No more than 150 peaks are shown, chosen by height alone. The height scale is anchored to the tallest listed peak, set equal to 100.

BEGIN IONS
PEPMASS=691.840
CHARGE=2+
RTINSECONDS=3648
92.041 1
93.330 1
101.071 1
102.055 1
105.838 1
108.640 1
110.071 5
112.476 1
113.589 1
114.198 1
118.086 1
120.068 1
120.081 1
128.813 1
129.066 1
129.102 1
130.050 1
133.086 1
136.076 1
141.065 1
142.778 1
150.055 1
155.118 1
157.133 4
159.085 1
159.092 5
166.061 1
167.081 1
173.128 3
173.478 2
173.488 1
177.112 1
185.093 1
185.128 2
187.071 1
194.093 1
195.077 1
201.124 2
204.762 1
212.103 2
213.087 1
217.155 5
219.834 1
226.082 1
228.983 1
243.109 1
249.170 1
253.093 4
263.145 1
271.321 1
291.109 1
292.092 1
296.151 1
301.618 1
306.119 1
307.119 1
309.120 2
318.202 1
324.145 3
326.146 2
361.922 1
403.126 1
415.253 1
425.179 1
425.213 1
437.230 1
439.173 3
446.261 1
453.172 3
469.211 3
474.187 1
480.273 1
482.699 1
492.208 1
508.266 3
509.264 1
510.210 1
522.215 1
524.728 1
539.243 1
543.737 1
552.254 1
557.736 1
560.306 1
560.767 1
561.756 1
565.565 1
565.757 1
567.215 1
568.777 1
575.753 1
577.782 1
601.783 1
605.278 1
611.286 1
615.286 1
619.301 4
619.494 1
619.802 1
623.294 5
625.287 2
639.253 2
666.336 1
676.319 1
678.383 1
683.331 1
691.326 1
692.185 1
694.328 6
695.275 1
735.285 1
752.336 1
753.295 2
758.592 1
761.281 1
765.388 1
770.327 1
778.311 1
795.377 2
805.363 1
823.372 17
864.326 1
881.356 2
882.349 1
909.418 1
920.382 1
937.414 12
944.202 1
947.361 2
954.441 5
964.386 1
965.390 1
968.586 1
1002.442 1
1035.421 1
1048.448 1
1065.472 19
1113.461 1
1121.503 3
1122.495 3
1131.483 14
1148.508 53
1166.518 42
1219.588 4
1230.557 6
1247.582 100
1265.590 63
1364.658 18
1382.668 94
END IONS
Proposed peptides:
* ALWHDAENQTVV | 99%
Modified residues: none; Elemental formula: C61H91N17O20; Explained intensity: 79%; Bonds covered: 9 of 11; Organism: Homo sapiens
Annotation: 101.071 Imm-Q, 102.055 Imm-E, 110.071 Imm-H, 118.086 y1, 157.133 a2, 159.092 Imm-W, 173.128 int(TV-28), 185.128 b2, 187.071 int(DA), 201.124 int(TV), 217.155 y2, 243.109 int(NQ), 253.093 int(HD), 296.151 int(WH-28), 318.202 y3, 324.145 int(WH), 437.230 int(LWH), 439.173 int(WHD), 446.261 y4, 453.172 int(HDAE), 469.211 b8^2, 480.273 a4, 508.266 b4, 510.210 int(WHDA), 524.728 b9-17^2, 552.254 int(LWHD), 560.306 y5, 605.278 b5-18, 623.294 b5, 666.336 a6, 676.319 b6-18, 683.331 precursor-17^2, 694.328 b6, 795.377 a7, 805.363 b7-18, 823.372 b7, 909.418 a8, 920.382 b8-17, 937.414 b8, 1048.448 b9-17, 1065.472 b9, 1148.508 b10-18, 1166.518 b10, 1247.582 b11-18, 1265.590 b11, 1382.668 precursor

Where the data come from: organism=Homo sapiens. Experimental condition: run type: fraction series; strain: SK-N-MC expressing HLA-A*02:01; material: cells; health: Ewing sarcoma; treatment: untreated; extract: HLA class I peptides (bb7.2 immunoprecipitation); fraction: 10. Note that the peptides were measured with no protease digestion. Instrument used: Orbitrap Fusion.